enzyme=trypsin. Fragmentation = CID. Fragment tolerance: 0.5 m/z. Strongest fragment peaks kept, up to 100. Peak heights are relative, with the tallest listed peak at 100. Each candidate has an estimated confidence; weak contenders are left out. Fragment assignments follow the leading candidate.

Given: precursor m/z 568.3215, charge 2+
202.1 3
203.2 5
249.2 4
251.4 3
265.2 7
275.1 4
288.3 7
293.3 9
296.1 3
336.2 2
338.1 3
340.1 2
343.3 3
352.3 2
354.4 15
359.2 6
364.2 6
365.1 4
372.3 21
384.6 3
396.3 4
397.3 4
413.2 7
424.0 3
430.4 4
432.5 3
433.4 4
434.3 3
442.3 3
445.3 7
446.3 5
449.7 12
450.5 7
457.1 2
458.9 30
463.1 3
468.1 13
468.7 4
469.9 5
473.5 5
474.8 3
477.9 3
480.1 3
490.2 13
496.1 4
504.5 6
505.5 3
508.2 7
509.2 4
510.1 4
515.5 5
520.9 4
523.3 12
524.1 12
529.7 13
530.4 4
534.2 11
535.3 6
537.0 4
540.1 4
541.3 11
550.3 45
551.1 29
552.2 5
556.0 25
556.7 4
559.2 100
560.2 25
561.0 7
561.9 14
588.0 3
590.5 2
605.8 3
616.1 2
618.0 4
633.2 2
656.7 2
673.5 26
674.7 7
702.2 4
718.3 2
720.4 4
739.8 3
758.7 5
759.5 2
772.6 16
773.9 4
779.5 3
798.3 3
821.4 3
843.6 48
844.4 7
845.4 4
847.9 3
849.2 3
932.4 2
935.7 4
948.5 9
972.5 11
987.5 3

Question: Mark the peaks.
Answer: a2 at 265.2 | b2 at 293.3 | a3 at 336.2 | b3 at 364.2 | p-H2O++ at 559.2 | y6 at 673.5 | y7 at 772.6 | y8 at 843.6 | y9 or b9-NH3 at 972.5

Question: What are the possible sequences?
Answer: YEAVVEAVKK (prob. 99%)

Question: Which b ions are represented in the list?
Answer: b2 and b3.

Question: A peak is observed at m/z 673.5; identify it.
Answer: m/z 673.5 corresponds to y6, i.e. the last 6 residues (VEAVKK), charge 1+.